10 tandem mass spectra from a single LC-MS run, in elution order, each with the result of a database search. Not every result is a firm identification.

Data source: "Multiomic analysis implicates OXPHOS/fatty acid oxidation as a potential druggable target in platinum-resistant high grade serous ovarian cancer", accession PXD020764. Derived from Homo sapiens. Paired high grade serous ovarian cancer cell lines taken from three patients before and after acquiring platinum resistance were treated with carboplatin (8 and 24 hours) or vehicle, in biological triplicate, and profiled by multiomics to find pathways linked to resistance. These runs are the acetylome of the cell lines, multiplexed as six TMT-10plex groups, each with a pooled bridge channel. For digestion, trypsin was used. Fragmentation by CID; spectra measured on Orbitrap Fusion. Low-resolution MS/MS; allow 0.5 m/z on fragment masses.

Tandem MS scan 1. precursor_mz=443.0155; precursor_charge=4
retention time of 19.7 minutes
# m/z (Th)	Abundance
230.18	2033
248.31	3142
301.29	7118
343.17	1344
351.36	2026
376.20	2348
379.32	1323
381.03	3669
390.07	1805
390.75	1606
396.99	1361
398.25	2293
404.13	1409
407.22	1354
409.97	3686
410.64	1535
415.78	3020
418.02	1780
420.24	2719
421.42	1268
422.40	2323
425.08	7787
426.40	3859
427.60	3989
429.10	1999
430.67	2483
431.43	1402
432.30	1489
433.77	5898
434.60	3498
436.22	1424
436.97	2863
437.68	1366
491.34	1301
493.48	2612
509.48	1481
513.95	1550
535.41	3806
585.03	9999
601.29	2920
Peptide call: no reliable match
Observed mass: 1768.033 Da

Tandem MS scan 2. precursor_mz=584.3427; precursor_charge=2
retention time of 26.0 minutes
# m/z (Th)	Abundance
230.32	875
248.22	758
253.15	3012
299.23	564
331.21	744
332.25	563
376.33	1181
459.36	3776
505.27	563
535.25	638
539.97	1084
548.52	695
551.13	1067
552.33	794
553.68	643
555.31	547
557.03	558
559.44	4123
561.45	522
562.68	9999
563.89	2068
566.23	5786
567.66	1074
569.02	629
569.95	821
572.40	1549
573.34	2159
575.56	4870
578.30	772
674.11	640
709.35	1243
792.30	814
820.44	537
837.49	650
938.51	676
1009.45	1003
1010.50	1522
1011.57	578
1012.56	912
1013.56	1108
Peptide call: unassigned
Observed mass: 1166.671 Da

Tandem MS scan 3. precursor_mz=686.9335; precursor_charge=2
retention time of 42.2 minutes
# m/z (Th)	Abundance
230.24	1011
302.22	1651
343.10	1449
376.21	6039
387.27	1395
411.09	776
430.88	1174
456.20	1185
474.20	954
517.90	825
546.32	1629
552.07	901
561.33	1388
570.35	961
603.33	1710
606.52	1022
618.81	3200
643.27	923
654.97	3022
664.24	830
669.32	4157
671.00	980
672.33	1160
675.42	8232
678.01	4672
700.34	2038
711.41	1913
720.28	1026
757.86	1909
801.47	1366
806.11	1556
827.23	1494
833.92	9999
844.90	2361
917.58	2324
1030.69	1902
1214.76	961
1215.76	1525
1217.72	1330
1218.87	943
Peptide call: [TMT6plex]-LINQEK[Acetyl]K[TMT6plex], 85%; else something unlisted, 15%
Modifications: a TMT 6/10/11-plex tag on the N-terminus, acetylation on K6 and a TMT 6/10/11-plex tag on K7 | Formula: C56[13C]8H111N13[15N]2O17 | Calculated monoisotopic mass: 1371.8491 Da | Taxon: Homo sapiens | Observed mass: 1371.852 Da | Stretches of unproven order: none
Interpreted peaks: 376.21 y1+; 546.32 y2+; 675.42 y3+; 917.58 y5+; 1030.69 y6+; 343.10 b1+; 456.20 b2+; 570.35 b3+; 827.23 b5+; 678.01 prec-H2O++

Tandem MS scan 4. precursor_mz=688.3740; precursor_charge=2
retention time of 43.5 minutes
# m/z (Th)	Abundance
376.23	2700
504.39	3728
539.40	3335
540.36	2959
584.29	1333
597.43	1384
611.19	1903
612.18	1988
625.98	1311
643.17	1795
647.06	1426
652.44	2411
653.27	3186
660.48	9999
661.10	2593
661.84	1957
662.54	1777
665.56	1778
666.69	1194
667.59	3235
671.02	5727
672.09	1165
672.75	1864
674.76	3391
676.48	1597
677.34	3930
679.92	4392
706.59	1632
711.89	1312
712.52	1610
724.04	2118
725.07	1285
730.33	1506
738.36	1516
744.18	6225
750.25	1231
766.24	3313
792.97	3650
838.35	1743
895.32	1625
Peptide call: not identified
Observed mass: 1374.733 Da

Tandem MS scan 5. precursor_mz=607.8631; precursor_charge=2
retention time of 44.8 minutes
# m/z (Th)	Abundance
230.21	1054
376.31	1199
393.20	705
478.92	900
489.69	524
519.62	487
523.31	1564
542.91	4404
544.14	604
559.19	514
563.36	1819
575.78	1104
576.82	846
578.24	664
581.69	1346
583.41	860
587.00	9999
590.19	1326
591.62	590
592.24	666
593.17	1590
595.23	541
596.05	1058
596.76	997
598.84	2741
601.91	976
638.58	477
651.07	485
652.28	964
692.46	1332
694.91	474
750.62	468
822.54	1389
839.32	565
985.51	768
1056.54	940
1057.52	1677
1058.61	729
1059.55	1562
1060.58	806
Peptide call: not identified
Observed mass: 1213.712 Da

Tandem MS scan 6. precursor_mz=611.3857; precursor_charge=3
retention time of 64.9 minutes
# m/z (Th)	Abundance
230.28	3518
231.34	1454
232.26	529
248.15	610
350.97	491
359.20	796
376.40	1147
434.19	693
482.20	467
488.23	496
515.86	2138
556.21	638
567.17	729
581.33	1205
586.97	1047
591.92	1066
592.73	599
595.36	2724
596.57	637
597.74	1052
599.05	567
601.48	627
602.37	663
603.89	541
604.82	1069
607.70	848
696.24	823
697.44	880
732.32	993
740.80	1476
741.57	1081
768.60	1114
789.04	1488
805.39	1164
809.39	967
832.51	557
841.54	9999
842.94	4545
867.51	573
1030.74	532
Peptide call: no confident match
Observed mass: 1831.135 Da

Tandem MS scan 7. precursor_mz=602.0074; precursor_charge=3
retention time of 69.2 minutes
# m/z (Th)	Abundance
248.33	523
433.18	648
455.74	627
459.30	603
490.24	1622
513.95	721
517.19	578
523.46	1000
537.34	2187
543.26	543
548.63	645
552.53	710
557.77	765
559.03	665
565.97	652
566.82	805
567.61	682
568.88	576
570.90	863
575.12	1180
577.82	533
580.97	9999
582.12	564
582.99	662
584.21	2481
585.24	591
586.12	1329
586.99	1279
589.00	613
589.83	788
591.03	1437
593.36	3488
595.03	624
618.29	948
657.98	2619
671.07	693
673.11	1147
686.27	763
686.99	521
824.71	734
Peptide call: [TMT6plex]-HLIEMGYLQGGK[TMT6plex], 35%; else something unlisted, 65%
Observed mass: 1803.000 Da
Interpreted peaks: 433.18 y2+; 490.24 y3+; 618.29 y4+; 593.36 b3+; 455.74 b6++; 537.34 b7++; 657.98 b9++; 686.27 b10++

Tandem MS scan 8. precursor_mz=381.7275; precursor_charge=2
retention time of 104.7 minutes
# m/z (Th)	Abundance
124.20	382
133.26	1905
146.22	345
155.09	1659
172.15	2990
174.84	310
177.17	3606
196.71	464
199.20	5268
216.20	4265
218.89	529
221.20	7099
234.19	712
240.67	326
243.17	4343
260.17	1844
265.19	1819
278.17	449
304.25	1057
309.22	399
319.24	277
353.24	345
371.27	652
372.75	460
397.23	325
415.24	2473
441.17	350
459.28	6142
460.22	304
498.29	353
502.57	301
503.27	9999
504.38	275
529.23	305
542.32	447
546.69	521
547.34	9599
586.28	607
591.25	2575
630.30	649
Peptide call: no confident match
Observed mass: 761.440 Da

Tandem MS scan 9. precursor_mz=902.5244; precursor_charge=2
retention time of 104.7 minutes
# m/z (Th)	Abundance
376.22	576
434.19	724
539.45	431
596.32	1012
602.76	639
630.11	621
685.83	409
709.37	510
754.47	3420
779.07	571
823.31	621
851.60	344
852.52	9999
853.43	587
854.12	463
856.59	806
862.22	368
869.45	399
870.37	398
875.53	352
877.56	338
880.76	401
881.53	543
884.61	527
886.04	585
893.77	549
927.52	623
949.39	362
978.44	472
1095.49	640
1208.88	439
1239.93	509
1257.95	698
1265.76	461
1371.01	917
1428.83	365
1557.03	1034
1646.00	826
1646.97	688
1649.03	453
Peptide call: not identified
Observed mass: 1803.034 Da

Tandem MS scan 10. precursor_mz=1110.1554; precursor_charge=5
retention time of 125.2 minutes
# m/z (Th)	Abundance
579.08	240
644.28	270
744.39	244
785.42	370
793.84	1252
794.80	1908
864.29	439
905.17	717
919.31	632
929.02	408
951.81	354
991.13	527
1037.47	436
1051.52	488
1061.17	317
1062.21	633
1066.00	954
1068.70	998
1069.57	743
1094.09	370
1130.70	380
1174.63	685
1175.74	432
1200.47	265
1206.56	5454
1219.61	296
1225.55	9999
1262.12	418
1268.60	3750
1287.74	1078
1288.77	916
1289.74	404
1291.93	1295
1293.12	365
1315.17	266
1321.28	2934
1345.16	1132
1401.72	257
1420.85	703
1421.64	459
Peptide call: no reliable match
Observed mass: 5545.741 Da